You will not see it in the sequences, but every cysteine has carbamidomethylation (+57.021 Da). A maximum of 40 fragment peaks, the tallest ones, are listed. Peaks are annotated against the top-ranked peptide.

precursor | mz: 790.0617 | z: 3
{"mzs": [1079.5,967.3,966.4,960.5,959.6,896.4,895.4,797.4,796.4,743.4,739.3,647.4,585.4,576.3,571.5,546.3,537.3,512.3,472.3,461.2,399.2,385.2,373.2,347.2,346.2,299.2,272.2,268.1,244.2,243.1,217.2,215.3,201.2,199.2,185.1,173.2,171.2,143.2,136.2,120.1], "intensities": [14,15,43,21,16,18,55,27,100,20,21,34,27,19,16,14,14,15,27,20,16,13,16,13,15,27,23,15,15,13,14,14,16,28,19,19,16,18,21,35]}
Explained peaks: 347.2: y3 +SLK; 461.2: y4 +N; 576.3: y5 +D; 739.3: y6 +Y; 796.4: y7 +G; 895.4: y8 +V; 966.4: y9 +A; 1079.5: y10 +I; 244.2: b3 +AGN[Deamidated]; 960.5: b11; 537.3: b12++ +L; 243.1: y2-NH3; 136.2: imm. Y; 797.4: y7 13C; 896.4: y8 13C; 967.3: y9 13C
Matches:
1. AGN[Deamidated]GLGGLSTMLSEIAVGYDNSLK (prob. 0.70)
2. other (prob. 0.30)

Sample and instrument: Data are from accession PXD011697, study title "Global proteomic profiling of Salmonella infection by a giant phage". Origin (species): Salmonella phage SPN3US. The sample: material: cells; medium: M9CA medium with glucose. Digest: trypsin. Tandem mass spectra were obtained on Orbitrap Fusion Lumos. The fragment scans are low resolution (about ±0.5 m/z).